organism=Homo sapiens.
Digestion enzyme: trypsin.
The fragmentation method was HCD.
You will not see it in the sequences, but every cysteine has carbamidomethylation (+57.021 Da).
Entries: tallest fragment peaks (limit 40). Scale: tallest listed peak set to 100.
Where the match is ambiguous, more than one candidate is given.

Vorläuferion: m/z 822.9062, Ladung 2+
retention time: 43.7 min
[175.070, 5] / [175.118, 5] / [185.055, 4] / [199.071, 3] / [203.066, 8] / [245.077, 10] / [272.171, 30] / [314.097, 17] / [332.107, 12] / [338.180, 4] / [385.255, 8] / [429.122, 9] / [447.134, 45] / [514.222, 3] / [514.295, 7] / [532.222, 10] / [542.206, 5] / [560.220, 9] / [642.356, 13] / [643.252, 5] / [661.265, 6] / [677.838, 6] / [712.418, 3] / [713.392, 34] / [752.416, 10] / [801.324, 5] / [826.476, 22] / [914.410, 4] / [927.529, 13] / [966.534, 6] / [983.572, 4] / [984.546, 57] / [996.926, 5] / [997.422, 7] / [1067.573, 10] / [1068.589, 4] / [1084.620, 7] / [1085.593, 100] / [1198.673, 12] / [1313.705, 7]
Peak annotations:
mz,ion
175.118,y1
272.171,y2
385.255,y3
514.295,y4
642.356,y5
713.392,y6
826.476,y7
927.529,y8
984.546,y9
1085.593,y10
1198.673,y11
1313.705,y12
203.066,b2
332.107,b3
447.134,b4
560.220,b5
661.265,b6
966.534,y9-H2O
1067.573,y10-H2O
185.055,b2-H2O
314.097,b3-H2O
429.122,b4-H2O
542.206,b5-H2O
643.252,b6-H2O
801.324,b8-H2O
914.410,b9-H2O
175.070,a2
532.222,a5
245.077,internal-ED
What it could be:
1. DSEDITGTLAQQ(deam)LPR, 95%
2. DSEDITGTLAQ(deam)QLPR, 5%
Chemical formula: C68H113N19O28
Calculated mass: 1643.8002 Da
Matched intensity: 90%
Precursor neutral mass: 1643.798 Da
Order taken from the database: D1-S2